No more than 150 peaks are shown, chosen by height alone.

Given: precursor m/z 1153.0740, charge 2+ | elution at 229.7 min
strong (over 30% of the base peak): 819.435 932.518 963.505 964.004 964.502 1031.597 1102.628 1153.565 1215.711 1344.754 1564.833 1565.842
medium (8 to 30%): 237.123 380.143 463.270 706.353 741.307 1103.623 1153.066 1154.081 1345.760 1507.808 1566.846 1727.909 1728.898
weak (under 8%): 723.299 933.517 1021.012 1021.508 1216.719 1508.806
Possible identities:
* TYDPTYGYELAVIIQDGMKK 0.99
PTMs: none
Elemental formula: C105H161N23O33S
Mass error: -0.6 ppm
Bond coverage: 13 of 19
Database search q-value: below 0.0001
Protein match: Pyruvate dehydrogenase E1 component (aceE, Q88QZ5)
Protein positions: 650-669
Organism: Pseudomonas putida
Precursor neutral mass: 2304.133 Da
Residues whose order the peaks leave open: T1-Y2, P4-T5, Q15-D16, G17-K20
Labelled peaks:
mz,ion
237.123,a2+
380.143,b3+
463.270,y4+
706.353,y6+
723.299,b6-H2O+
741.307,b6+
819.435,y7+
932.518,y8+
933.517,y8+ isotope
963.505,y17++
964.004,y17++ isotope
964.502,y17++ 2nd isotope
1021.012,y18++
1021.508,y18++ isotope
1031.597,y9+
1102.628,y10+
1103.623,y10+ isotope
1153.066,precursor++
1153.565,precursor++ isotope
1215.711,y11+
1216.719,y11+ isotope
1344.754,y12+
1345.760,y12+ isotope
1507.808,y13+
1508.806,y13+ isotope
1564.833,y14+
1565.842,y14+ isotope
1566.846,y14+ 2nd isotope
1727.909,y15+
1728.898,y15+ isotope

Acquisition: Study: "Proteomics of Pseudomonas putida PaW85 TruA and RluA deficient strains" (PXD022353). Taxon: Pseudomonas putida KT2440. Protein digestion was performed with trypsin. Data acquired on LTQ Orbitrap XL.